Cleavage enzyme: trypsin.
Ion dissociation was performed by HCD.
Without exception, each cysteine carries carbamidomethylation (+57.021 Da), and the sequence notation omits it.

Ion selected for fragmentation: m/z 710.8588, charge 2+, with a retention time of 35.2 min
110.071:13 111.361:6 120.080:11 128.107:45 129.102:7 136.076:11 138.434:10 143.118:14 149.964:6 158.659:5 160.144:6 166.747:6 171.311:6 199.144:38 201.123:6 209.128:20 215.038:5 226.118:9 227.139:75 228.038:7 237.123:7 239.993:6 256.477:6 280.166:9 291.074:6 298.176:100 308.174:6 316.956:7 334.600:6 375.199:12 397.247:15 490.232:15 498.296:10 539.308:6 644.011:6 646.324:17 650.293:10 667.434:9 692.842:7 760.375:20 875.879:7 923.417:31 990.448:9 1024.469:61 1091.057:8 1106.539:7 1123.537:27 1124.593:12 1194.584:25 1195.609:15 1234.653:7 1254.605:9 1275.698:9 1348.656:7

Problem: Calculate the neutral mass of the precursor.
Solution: (m/z − 1.00728) × 2 = 1419.703 Da.

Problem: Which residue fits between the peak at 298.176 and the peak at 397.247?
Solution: The difference is 99.071, which corresponds to valine (V), residue mass 99.068.

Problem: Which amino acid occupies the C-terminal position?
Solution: That is lysine (K).

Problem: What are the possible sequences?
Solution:
- [Acetyl]-LAAVTYNGVDNNK | high, 99%

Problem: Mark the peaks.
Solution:
ion	m/z
a(1)	128.11
y(1)-H2O	129.10
imm Y	136.08
a(2)	199.14
internal VT	201.12
b(2)-H2O	209.13
b(2)	227.14
b(3)-H2O	280.17
b(3)	298.18
y(3)	375.20
b(4)	397.25
y(4)	490.23
b(5)	498.30
y(6)	646.32
y(8)	923.42
y(9)	1024.47
y(10)	1123.54
y(11)	1194.58

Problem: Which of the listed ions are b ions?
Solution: b2, b3, b4 and b5.

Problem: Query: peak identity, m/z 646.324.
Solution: The m/z 646.324 peak is y(6), meaning the last 6 residues (GVDNNK), charge 1+.

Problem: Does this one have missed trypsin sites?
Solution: No, none.

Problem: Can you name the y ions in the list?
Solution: y3, y4, y6, y8, y9, y10 and y11.